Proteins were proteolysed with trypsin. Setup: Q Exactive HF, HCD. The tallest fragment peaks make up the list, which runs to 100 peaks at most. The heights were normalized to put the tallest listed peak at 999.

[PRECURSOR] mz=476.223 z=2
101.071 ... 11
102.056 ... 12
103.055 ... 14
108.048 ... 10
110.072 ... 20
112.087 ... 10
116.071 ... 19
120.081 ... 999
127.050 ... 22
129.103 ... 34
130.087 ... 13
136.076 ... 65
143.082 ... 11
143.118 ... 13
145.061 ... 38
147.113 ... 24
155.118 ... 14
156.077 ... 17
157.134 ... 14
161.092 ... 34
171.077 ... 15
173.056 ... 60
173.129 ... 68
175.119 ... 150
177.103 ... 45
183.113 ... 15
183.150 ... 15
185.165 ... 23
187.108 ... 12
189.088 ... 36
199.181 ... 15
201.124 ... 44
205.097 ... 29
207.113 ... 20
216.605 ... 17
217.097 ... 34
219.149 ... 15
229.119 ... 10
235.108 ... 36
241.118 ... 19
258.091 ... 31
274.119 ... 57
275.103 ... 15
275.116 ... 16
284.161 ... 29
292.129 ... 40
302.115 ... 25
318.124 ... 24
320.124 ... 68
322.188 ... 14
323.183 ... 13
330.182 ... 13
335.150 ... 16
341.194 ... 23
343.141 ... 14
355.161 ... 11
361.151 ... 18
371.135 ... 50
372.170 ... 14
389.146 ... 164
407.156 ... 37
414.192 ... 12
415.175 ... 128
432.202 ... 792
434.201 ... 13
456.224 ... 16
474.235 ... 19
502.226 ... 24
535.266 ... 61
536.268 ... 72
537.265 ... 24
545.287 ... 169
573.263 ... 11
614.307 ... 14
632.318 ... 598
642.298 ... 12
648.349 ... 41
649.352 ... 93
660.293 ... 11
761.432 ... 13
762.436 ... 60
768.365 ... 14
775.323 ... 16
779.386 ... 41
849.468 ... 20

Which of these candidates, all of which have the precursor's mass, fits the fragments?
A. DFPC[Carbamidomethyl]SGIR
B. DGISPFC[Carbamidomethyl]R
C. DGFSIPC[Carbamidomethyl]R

DGFSIPC[Carbamidomethyl]R, option C.

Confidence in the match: confident
Marked peaks: 112.087 (imm(R-NH3)), 120.081 (imm(F)), 145.061 (a2), 173.056 (b2), 173.129 (internal SI-CO), 175.119 (y1), 177.103 (internal GF-CO), 183.113 (internal SI-H2O), 201.124 (internal SI), 205.097 (internal GF), 207.113 (internal FS-CO), 217.097 (internal FS-H2O), 235.108 (internal FS), 258.091 (internal PC[Carbamidomethyl]), 292.129 (a3), 302.115 (b3-H2O), 318.124 (y2-NH3), 320.124 (b3), 335.150 (y2), 389.146 (b4-H2O), 407.156 (b4), 414.192 (y3-H2O), 415.175 (y3-NH3), 432.202 (y3), 502.226 (b5-H2O), 545.287 (y4), 614.307 (y5-H2O), 632.318 (y5), 779.386 (y6)